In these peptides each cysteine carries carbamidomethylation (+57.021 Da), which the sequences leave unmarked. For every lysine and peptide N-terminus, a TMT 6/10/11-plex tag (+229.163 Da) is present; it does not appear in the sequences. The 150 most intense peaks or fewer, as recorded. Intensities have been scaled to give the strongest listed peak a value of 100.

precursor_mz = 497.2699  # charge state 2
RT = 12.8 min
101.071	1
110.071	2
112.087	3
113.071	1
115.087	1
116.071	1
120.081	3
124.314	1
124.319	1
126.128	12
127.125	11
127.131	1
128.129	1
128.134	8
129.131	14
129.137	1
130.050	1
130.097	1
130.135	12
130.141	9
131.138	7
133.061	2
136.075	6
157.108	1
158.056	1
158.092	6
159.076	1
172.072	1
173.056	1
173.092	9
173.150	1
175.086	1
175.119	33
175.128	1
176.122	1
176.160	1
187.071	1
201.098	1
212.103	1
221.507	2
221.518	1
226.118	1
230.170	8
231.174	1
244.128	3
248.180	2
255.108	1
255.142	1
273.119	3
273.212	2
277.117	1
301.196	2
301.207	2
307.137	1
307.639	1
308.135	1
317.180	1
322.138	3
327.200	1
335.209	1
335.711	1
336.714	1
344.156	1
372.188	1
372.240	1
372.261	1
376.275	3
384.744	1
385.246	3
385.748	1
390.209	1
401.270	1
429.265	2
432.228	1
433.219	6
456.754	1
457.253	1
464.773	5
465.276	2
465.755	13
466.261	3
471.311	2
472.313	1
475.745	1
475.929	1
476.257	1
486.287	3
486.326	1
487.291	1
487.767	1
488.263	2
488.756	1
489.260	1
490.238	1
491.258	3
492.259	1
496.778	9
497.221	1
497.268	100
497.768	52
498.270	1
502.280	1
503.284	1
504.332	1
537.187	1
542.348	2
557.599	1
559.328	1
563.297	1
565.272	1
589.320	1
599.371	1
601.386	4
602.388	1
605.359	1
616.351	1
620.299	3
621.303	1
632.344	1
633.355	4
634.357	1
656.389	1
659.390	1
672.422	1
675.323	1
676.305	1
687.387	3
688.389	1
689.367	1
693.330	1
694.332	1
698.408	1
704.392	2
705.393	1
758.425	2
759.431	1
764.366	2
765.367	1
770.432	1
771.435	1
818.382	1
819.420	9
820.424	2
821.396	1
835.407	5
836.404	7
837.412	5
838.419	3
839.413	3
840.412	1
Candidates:
1. AQGFADR - 0.99
Mods: only the fixed ones | Chemical formula: C40[13C]4H69N12[15N]O13 | Precursor error: +1.0 ppm | Explained intensity: 65% | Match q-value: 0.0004 | Protein match: Polyhydroxyalkanoate synthesis regulator phasin (DQK91_09500, A0A6P1ZJK4) | Position in protein: 38-44 | Species: Oceanidesulfovibrio marinus | Residues the ladder does not order: none
Annotation: 101.071 = Q immonium | 112.087 = R-NH3 immonium | 120.081 = F immonium | 126.128 = reporter ion | 127.125 = reporter ion | 127.131 = reporter ion | 128.129 = reporter ion | 128.134 = reporter ion | 129.131 = reporter ion | 129.137 = reporter ion | 130.135 = reporter ion | 130.141 = reporter ion | 131.138 = reporter ion | 157.108 = y1-H2O | 158.092 = y1-NH3 | 175.119 = y1 | 176.122 = y1 iso1 | 230.170 = tag ion | 231.174 = tag ion iso1 | 273.119 = y2-NH3 | 273.212 = a1 | 301.207 = b1 | 344.156 = y3-NH3 | 401.270 = a2 | 429.265 = b2 | 486.287 = b3 | 487.291 = b3 iso1 | 488.263 = prec-H2O²⁺ | 488.756 = prec-NH3²⁺ | 489.260 = prec-NH3²⁺ iso1 | 490.238 = y4-H2O | 497.268 = prec²⁺ | 497.768 = prec²⁺ iso1 | 498.270 = prec²⁺ iso2 | 565.272 = y5 | 605.359 = a4 | 633.355 = b4 | 634.357 = b4 iso1 | 675.323 = y6-H2O | 676.305 = y6-NH3 | 693.330 = y6 | 694.332 = y6 iso1 | 704.392 = b5 | 705.393 = b5 iso1 | 819.420 = b6 | 820.424 = b6 iso1

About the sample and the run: The specimen is from Oceanidesulfovibrio marinus. Sample details: run type: fraction series; strain: CS1; material: cells. Digestion was done with trypsin. Instrument used: Q Exactive Plus. Fragmentation used: HCD.